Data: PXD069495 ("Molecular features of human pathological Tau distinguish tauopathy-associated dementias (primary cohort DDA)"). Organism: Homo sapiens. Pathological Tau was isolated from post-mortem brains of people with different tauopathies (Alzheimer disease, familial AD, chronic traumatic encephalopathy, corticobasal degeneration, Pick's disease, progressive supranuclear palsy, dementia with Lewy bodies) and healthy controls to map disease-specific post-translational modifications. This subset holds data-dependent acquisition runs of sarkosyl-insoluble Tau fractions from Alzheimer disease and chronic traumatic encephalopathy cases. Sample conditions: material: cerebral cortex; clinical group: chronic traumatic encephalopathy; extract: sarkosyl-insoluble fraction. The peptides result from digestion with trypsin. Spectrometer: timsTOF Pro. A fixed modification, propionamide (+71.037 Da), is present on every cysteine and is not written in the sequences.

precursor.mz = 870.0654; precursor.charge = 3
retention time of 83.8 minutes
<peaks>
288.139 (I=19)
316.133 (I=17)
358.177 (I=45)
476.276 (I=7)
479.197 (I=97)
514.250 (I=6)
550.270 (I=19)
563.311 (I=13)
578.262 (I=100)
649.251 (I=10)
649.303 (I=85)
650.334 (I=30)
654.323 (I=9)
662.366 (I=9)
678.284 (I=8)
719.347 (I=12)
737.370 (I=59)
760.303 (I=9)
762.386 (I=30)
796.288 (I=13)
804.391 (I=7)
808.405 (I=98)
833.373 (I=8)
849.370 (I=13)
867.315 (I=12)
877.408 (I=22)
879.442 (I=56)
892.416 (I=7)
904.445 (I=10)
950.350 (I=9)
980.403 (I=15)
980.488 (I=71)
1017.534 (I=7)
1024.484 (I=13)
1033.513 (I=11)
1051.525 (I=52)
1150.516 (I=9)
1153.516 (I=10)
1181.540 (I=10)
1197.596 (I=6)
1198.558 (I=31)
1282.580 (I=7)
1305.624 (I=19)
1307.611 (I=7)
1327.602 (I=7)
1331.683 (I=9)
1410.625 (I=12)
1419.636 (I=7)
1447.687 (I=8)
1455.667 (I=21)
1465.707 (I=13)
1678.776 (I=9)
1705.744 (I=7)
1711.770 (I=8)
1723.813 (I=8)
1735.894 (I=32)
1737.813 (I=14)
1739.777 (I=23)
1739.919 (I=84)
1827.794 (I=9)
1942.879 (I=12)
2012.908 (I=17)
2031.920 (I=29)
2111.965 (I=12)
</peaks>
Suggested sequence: LCYVALDFEQEM[Oxidation]ATVASSSSLEK
Match probability: 90%
Elemental formula: C112H178N26O41S2 | Calculated monoisotopic mass: 2607.2084 Da | Mass error: -13.0 ppm | Backbone bonds with an ion: 7 of 22 | Organism: Homo sapiens | Measured neutral mass: 2607.174 Da | Residues the ladder does not order: L1-C2, Y3-V4, A5-V15, S20-K23
Matched peaks:
- 288.139: b2
- 476.276: y4
- 550.270: b4
- 563.311: y5
- 650.334: y6
- 719.347: y7-H2O
- 737.370: y7
- 808.405: y8
- 1465.707: y14-H2O